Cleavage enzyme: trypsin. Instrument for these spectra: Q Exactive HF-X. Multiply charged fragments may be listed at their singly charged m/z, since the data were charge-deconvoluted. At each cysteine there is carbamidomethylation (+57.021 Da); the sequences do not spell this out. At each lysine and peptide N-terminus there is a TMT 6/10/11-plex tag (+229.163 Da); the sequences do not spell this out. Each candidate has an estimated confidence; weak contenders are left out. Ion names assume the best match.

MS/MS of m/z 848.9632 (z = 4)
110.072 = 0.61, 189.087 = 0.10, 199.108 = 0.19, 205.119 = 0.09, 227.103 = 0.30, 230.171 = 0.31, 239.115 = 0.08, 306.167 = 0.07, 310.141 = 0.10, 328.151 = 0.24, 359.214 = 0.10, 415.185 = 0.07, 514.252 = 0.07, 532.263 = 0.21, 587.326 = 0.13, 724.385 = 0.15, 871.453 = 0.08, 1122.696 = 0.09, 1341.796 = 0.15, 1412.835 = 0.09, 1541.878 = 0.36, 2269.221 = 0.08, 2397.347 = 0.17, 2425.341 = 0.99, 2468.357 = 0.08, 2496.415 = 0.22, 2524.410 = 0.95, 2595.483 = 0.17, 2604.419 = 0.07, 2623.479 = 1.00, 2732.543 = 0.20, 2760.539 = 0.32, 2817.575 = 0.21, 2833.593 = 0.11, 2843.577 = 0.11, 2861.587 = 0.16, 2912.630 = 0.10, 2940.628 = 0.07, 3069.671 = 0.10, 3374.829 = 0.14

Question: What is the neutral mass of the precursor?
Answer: That works out to 3391.824 Da: (m/z − 1.00728) × 4.

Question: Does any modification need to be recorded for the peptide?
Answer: No, none to report.

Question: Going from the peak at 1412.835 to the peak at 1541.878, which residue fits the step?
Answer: The spacing comes out at 129.043. That corresponds to glutamate (E), residue mass 129.043.

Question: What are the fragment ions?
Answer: {"y2": 205.119, "y3": 306.167, "y5": 532.263, "b1": 359.214, "b3": 587.326, "b4": 724.385, "b5": 871.453, "b7": 1341.796, "b8": 1412.835, "b9": 1541.878, "b15": 2425.341, "b16": 2524.410, "b17": 2623.479, "b18": 2760.539, "b19": 2861.587, "y5-H2O": 514.252, "b19-H2O": 2843.577, "b20-H2O": 2940.628, "b21-H2O": 3069.671, "a15": 2397.347, "a16": 2496.415, "a17": 2595.483, "a18": 2732.543, "a19": 2833.593, "internal TS": 189.087, "internal TP": 199.108, "internal EP": 227.103, "internal HT": 239.115, "internal TPE-H2O": 310.141, "internal TPE": 328.151, "internal PETS": 415.185, "imm H": 110.072, "tag ion": 230.171}

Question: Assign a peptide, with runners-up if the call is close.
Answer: EVEHFLKAEPEKNGEVVHTPETSV
Match probability: 99%

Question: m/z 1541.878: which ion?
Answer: The peak at m/z 1541.878 is b9: the first 9 residues (EVEHFLKAE), charge 1+.